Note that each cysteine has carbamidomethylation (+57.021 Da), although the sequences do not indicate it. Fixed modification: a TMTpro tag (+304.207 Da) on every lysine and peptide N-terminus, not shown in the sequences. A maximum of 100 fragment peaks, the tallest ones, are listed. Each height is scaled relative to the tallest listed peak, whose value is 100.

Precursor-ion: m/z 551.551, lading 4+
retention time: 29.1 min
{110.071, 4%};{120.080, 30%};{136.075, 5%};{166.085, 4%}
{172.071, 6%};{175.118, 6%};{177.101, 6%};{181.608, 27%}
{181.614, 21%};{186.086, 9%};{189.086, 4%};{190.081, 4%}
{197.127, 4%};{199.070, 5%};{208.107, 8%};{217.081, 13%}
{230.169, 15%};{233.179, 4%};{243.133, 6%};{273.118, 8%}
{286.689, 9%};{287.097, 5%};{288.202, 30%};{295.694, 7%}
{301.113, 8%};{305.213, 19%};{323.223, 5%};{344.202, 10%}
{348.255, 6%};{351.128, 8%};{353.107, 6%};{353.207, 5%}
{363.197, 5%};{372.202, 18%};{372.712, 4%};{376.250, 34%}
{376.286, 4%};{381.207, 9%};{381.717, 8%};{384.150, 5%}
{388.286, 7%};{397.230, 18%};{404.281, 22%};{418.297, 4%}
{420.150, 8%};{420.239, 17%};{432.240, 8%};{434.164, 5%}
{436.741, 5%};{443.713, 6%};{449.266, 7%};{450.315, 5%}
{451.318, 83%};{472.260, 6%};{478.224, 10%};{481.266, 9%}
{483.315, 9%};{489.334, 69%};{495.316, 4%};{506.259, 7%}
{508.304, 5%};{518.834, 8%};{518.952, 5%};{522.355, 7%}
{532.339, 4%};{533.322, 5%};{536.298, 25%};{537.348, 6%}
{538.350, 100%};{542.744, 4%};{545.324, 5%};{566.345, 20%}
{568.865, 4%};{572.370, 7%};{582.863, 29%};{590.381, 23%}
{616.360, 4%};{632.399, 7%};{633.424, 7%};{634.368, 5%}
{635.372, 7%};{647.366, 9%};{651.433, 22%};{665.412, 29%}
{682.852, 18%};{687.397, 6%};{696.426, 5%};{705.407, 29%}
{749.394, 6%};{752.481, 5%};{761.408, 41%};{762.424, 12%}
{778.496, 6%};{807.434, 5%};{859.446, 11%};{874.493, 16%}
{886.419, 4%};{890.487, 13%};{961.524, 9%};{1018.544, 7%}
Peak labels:
m/z 120.080: immonium F
m/z 287.097: int. GND
m/z 301.113: int. DGQ
m/z 305.213: cleaved tag
m/z 348.255: a1+
m/z 376.250: b1+
m/z 434.164: int. FGND
m/z 451.318: y1+
m/z 489.334: b2+
m/z 538.350: y2+
m/z 572.370: b3-H2O+
m/z 590.381: b3+
m/z 633.424: y3-H2O+
m/z 651.433: y3+
m/z 687.397: b4-H2O+
m/z 705.407: b4+
m/z 752.481: y4+
m/z 762.424: b5+
m/z 890.487: b6+
m/z 961.524: b7+
m/z 1018.544: b8+
Candidate sequences:
1) AITDGQAGFGNDTLSK 0.99
PTMs: only the fixed ones; Matched intensity: 40%; Cleavages seen: 12 of 15; Measured neutral mass: 2202.175 Da; Order not fixed by the main ion series: F9-D12

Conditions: The sample under study is from Homo sapiens. Recorded for this sample: material: Merkel cell carcinoma cells. Digested with trypsin. Which instrument and fragmentation? Orbitrap Eclipse and HCD.